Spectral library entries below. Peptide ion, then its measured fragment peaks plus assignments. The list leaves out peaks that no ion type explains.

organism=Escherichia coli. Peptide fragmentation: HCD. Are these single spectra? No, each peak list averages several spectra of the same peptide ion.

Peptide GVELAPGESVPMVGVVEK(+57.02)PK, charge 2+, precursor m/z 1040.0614
157.10 158 b_2
243.14 62 internal EL
244.17 68 y_2
284.12 182 internal PGE
286.14 379 b_3
371.15 75 internal PGES
399.23 214 b_4
429.29 59 y_3
657.40 70 y_5
805.44 275 y_15 2+
813.49 160 y_7
912.56 63 y_8
1140.65 953 y_10
1239.71 59 y_11
1326.75 102 y_12
1609.87 999 y_15
1680.90 83 y_16
How sure: 95%

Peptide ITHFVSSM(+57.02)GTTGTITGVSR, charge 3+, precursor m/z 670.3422
175.12 556 y_1
187.14 275 a_2
215.14 177 b_2
239.11 144 internal TH
285.13 111 internal HF
334.19 150 b_3-H2O
352.20 255 b_3
418.24 408 y_4
499.27 135 b_4
519.29 999 y_5
598.33 140 b_5
632.37 461 y_6
685.36 181 b_6
733.42 315 y_7
790.44 726 y_8
891.49 973 y_9
How sure: 99%

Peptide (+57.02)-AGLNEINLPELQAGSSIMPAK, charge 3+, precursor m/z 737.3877
186.09 244 b_2
199.11 160 internal PE-CO
200.14 160 y_2-H2O
218.15 138 y_2
227.10 665 internal PE
228.14 148 internal LN
242.15 173 internal LQ
299.17 142 b_3
315.20 999 y_3
340.19 222 internal LPE
357.18 153 internal LNE
413.22 149 b_4
446.25 245 y_4
468.25 250 internal PELQ
542.26 511 b_5
646.36 155 y_6
655.35 288 b_6
733.39 154 y_7
752.36 134 b_7-NH3
769.38 320 b_7
790.42 524 y_8
861.46 384 y_9
862.47 138 y_9 13C
865.45 135 b_8-NH3
882.47 849 b_8
972.48 194 y_10-NH3
973.50 165 y_10-NH3 13C
1102.59 97 y_11
1108.56 162 b_10
1328.69 144 y_13
How sure: 99%